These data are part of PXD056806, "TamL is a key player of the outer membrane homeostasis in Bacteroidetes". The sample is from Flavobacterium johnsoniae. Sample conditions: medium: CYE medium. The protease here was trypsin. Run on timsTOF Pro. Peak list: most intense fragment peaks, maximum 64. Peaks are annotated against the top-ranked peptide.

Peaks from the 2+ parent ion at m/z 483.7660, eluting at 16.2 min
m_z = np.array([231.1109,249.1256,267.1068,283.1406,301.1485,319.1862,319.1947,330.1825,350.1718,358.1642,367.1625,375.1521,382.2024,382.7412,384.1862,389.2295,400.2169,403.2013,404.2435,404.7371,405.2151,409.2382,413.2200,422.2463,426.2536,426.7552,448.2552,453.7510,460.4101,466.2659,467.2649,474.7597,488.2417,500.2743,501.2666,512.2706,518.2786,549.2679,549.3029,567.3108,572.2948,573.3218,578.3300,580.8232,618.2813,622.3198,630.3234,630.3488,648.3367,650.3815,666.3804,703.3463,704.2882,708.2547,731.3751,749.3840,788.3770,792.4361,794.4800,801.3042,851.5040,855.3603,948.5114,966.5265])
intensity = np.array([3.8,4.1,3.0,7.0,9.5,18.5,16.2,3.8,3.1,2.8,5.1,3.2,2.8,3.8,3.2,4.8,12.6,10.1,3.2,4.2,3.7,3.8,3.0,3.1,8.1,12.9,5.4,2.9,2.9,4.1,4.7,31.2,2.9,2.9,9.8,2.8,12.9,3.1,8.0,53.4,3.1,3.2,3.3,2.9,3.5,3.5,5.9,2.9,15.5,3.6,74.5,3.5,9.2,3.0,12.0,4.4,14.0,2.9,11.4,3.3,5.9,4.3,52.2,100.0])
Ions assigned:
319.1947 y_3
466.2659 y_4
567.3108 y_5
666.3804 y_6
794.4800 y_7
851.5040 y_8
426.2536 y_8(2+)
301.1485 b_3
400.2169 b_4
501.2666 b_5
648.3367 b_6
749.3840 b_7
448.2552 y_4-H2O
549.3029 y_5-H2O
389.2295 y_7-NH3(2+)
283.1406 b_3-H2O
382.2024 b_4-H2O
630.3234 b_6-H2O
731.3751 b_7-H2O
474.7597 precursor-H2O(2+)
966.5265 precursor
231.1109 internal TF-H2O
249.1256 internal TF
350.1718 internal TFT
Sequence: N[Deamidated]GKVTFTAK (confidence 99%)
Modified residues: deamidation on N1
Chemical formula: C43H71N11O14
Calculated monoisotopic mass: 965.5182 Da
Precursor mass error: -0.8 ppm
Intensity explained: 63%
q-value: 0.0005